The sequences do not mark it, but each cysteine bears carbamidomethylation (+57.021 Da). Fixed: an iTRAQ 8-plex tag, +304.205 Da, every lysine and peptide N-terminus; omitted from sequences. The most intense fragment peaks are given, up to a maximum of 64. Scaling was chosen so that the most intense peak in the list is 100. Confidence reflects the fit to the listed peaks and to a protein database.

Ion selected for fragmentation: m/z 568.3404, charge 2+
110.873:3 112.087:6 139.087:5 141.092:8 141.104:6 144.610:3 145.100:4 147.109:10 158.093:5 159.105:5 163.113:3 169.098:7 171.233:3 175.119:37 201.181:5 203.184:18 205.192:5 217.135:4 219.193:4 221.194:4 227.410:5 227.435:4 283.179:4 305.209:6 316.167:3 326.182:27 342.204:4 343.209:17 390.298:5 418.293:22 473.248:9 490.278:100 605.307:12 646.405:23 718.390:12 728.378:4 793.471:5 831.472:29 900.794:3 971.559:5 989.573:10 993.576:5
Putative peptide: ILDFPAR
Confidence: 95%
PTMs: only the fixed ones
Chemical formula: C46[13C]7H86N13[15N]O13
Monoisotopic mass: 1134.6704 Da
Precursor mass error: -3.7 ppm
Matched intensity: 64%
Backbone bonds with an ion: 5 of 6
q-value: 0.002
Source protein: Abhydrolase domain containing 11 (ABHD11, A0A452FPV9)
Position in protein: 234-240
Organism: Capra hircus
Observed mass: 1134.666 Da
Ions assigned:
112.087 → immonium R-17
141.104 → int PA-28
158.093 → y1-17
169.098 → int PA
175.119 → y1
316.167 → int FPA
326.182 → y3-17
343.209 → y3
390.298 → a1
418.293 → b1
473.248 → y4-17
490.278 → y4
605.307 → y5
646.405 → b3
718.390 → y6
793.471 → b4

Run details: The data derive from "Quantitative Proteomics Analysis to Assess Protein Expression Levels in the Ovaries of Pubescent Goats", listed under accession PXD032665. This sample is of Capra hircus origin. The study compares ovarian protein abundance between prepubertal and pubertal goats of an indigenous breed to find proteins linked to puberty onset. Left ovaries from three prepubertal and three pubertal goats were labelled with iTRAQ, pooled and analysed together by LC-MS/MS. Experimental condition: strain: Anhui white goat; material: ovary; itraq mix: prepubertal and pubertal ovaries. The digestion used trypsin. Mass spectrometer used: Q Exactive HF.